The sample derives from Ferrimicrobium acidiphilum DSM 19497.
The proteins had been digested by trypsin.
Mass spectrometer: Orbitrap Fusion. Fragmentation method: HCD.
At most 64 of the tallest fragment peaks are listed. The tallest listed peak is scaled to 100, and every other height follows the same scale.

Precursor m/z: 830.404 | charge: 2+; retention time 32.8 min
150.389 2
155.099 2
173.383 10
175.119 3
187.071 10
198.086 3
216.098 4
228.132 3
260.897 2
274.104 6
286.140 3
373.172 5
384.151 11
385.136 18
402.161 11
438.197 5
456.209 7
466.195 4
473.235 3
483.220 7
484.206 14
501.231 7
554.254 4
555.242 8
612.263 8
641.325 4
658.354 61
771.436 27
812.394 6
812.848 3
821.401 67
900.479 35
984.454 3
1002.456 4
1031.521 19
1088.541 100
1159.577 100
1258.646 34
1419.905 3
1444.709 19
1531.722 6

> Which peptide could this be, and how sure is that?
QSGEVAGMELPSGLER (99%)

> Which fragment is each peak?
175.119 y1
658.354 y6
771.436 y7
900.479 y8
1031.521 y9
1088.541 y10
1159.577 y11
1258.646 y12
1444.709 y14
216.098 b2
402.161 b4
501.231 b5
1002.456 b10
641.325 y6-NH3
198.086 b2-H2O
384.151 b4-H2O
385.136 b4-NH3
483.220 b5-H2O
484.206 b5-NH3
554.254 b6-H2O
555.242 b6-NH3
612.263 b7-NH3
984.454 b10-H2O
473.235 a5
821.401 prec-H2O++
187.071 GE internal
274.104 SGE internal
286.140 GEV internal
373.172 SGEV internal